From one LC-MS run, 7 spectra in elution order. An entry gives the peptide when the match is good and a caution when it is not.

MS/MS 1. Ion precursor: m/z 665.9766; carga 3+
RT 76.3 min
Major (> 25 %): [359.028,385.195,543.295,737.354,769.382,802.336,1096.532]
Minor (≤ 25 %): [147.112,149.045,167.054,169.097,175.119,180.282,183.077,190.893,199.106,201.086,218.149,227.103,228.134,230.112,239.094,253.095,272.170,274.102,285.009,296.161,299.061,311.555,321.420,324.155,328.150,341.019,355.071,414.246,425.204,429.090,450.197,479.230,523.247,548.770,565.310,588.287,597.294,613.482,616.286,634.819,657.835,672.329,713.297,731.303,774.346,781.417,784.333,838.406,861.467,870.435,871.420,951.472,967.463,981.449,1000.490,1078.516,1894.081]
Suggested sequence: APSAMSADAPPETPEEAAPR via the M+1 peak [99%]
Modifications: none
Molecular formula: C83H131N23O32S
Measured neutral mass: 1994.908 Da (M+1 peak)
Assignments:
b2 169.10
y1 175.12
internal-EA-H2O 183.08
internal-TP 199.11
internal-EA 201.09
internal-PE 227.10
a3 228.13
y2 272.17
internal-SAD 274.10
internal-PPE 324.16
y6-NH3 2+ 328.15
y7 2+ 385.20
y4 414.25
internal-PPET 425.20
y5 543.30
y10 2+ 548.77
y11-H2O 2+ 588.29
y11 2+ 597.29
b7 616.29
y6 672.33
b8-H2O 713.30
b8 731.30
y7 769.38
a9 774.35
b9-H2O 784.33
b9 802.34
y8 870.44
y9-H2O 981.45
y10-H2O 1078.52
y10 1096.53

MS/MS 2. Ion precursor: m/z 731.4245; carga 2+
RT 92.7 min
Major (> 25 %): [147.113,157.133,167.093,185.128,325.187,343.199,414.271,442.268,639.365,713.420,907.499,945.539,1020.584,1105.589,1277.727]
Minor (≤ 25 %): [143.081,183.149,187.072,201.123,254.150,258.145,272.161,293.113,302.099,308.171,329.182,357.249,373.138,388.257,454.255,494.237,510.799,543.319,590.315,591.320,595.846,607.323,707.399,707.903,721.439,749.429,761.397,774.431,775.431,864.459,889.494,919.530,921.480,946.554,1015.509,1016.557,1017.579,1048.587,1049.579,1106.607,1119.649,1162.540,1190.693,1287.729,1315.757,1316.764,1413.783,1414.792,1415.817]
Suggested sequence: AISAVIH[+57.0215]GLEGPIK [75%] or anything else [25%]
Measured neutral mass: 1460.834 Da
Assignments:
y1 147.11
a2 157.13
b2 185.13
internal-EG 187.07
internal-IS 201.12
b3-H2O 254.15
internal-SAV 258.15
b3 272.16
internal-IH[+57.0215] 308.17
b4-H2O 325.19
b4 343.20
y3 357.25
y4 414.27
b5 442.27
y8 2+ 454.26
internal-H[+57.0215]GLE 494.24
y9 2+ 510.80
y5 543.32
y11 2+ 595.85
y12 2+ 639.37
y7 713.42
a7 721.44
b7 749.43
y8-H2O 889.49
y8 907.50
b9 919.53
y9 1020.58
b10 1048.59
b11 1105.59
y10 1119.65
y11 1190.69
y12 1277.73
b13 1315.76
b13 iso1 1316.76

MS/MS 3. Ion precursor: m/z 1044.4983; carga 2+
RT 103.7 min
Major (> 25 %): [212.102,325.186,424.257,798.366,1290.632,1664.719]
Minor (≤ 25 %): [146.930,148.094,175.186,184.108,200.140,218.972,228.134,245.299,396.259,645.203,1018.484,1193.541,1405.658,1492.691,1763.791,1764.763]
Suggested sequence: PNIVGDSDPASQQENEFLK [90%]
Modifications: none
Molecular formula: C89H138N24O34
Precursor error: +0.6 ppm
Measured neutral mass: 2086.982 Da
Assignments:
a2 184.11
internal-NI-CO 200.14
b2 212.10
internal-NI 228.13
b3 325.19
a4 396.26
b4 424.26
b8 798.37
y8-NH3 1018.48
y11 1290.63
y12 1405.66
y13 1492.69
y15 1664.72
y16 1763.79

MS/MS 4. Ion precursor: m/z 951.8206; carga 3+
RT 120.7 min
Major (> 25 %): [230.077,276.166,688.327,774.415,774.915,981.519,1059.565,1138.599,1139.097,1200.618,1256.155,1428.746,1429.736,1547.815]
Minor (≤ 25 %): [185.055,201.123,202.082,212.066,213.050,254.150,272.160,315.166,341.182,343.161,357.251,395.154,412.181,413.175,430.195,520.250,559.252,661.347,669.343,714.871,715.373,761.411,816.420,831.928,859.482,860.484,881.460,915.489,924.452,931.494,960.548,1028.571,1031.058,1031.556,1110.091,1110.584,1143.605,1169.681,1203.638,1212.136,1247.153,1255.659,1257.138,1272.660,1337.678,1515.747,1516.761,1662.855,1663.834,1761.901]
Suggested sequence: DNISFGTGVTVVDPLHGDIVKPAEDTR via the M+1 peak [99%]
Modifications: none
Molecular formula: C124H198N34O43
Measured neutral mass: 2852.440 Da (M+1 peak)
Assignments:
internal-IS 201.12
a2 202.08
b2-H2O 212.07
b2-NH3 213.05
b2 230.08
y2 276.17
a3 315.17
b3 343.16
b4-H2O 412.18
b4 430.20
internal-PLHGD 520.25
b5-H2O 559.25
y12 2+ 669.34
y6 688.33
y14 2+ 774.42
y14 2+ iso1 774.92
y7 816.42
y15 2+ 831.93
y16 2+ 881.46
y8 915.49
y18 2+ 981.52
y9 1028.57
y19 2+ 1031.06
y19 2+ iso1 1031.56
y20 2+ 1059.57
y21 2+ 1110.09
y21 2+ iso1 1110.58
y22 2+ 1138.60
y22 2+ iso1 1139.10
y10 1143.61
y11 1200.62
y23-NH3 2+ 1203.64
y23 2+ 1212.14
y24-NH3 2+ 1247.15
y24 2+ 1255.66
y24 2+ iso1 1256.16
y12 1337.68
b15 1515.75
b15 iso1 1516.76
y14 1547.82
y15 1662.86
y16 1761.90

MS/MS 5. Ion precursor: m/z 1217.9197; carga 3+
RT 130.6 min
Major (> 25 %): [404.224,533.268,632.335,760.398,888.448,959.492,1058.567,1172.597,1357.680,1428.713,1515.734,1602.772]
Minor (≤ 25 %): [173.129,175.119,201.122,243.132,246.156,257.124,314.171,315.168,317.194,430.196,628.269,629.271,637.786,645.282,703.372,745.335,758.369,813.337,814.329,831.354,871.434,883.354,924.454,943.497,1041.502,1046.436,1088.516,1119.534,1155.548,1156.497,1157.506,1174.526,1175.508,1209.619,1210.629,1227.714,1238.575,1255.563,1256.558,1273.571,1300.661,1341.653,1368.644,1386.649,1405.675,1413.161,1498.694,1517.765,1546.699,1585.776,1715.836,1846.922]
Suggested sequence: TVNDTNDASQQVLEASNM[+15.9949]LSSAGQNVAQGAVESAAR via the M+2 peak [80%] or TVNDTNDASQQVLEASN[+0.9840]M[+15.9949]LSSAGQNVAQGAVESAAR via the M+1 peak [5%]
Measured neutral mass: 3650.737 Da (M+2 peak)
Assignments for the first candidate:
a2 173.13
y1 175.12
b2 201.12
internal-LE 243.13
y2 246.16
internal-QQ 257.12
internal-LEA 314.17
b3 315.17
y3 317.19
y4 404.22
b4 430.20
y5 533.27
y6 632.34
b6 645.28
y7 703.37
y16 2+ 758.37
y8 760.40
b8-H2O 813.34
b8-NH3 814.33
b8 831.35
y9-NH3 871.43
y9 888.45
y10 959.49
b10 1046.44
y11 1058.57
b11-H2O 1156.50
b11-H2O iso1 1157.51
y12 1172.60
b12-H2O 1255.56
b12-NH3 1256.56
b12 1273.57
y13 1300.66
y14 1357.68
b13-H2O 1368.64
b13 1386.65
y15 1428.71
y16 1515.73
y17-NH3 1585.78
y17 1602.77
y18 1715.84

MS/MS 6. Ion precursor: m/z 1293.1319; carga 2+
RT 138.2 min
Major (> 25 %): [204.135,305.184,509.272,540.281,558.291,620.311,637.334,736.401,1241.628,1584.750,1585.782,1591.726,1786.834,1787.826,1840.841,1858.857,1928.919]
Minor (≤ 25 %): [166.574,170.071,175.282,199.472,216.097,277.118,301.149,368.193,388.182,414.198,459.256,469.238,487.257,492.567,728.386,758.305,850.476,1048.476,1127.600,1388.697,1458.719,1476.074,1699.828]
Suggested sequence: unidentified
Measured neutral mass: 2584.249 Da

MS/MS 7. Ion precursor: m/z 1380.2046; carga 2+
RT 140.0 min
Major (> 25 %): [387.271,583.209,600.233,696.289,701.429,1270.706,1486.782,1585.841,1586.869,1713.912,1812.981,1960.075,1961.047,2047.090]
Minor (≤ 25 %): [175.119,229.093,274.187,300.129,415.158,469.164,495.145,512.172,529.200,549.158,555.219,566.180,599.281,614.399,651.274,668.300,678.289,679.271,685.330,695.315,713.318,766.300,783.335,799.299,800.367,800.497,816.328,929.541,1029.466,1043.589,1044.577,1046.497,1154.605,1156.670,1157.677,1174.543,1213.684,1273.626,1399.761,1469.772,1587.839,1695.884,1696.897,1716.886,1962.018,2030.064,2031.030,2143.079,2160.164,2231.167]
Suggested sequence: NNAN[+0.9840]NAISFVQVSEGGLNEVSNILVR [95%]
Modifications: deamidation on N4
Molecular formula: C117H191N35O42
Precursor error: +2.2 ppm
Measured neutral mass: 2758.395 Da
Assignments:
y1 175.12
b2 229.09
y2 274.19
b3 300.13
y3 387.27
b4 415.16
b5-NH3 512.17
b5 529.20
b6-NH3 583.21
b6 600.23
y5 614.40
a7 685.33
b7-H2O 695.32
b7-NH3 696.29
y6 701.43
b7 713.32
b8-NH3 783.34
b8 800.37
y7 800.50
y8 929.54
b10-NH3 1029.47
y9 1043.59
b10 1046.50
y10 1156.67
y10 iso1 1157.68
b11 1174.54
y11 1213.68
y12 1270.71
b12 1273.63
y13 1399.76
y14-NH3 1469.77
y14 1486.78
y15 1585.84
y16-H2O 1695.88
y16-NH3 1696.90
y16 1713.91
y17 1812.98
y18 1960.08
y19-NH3 2030.06
y19 2047.09
y20 2160.16
y21 2231.17

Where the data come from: Sample conditions: organism: Bdellovibrio bacteriovorus; material: cells; extract: whole cell extract; method: Q Exactive, HCD, 120 min gradient. The proteins were cleaved with trypsin. Tandem mass spectra were obtained by HCD.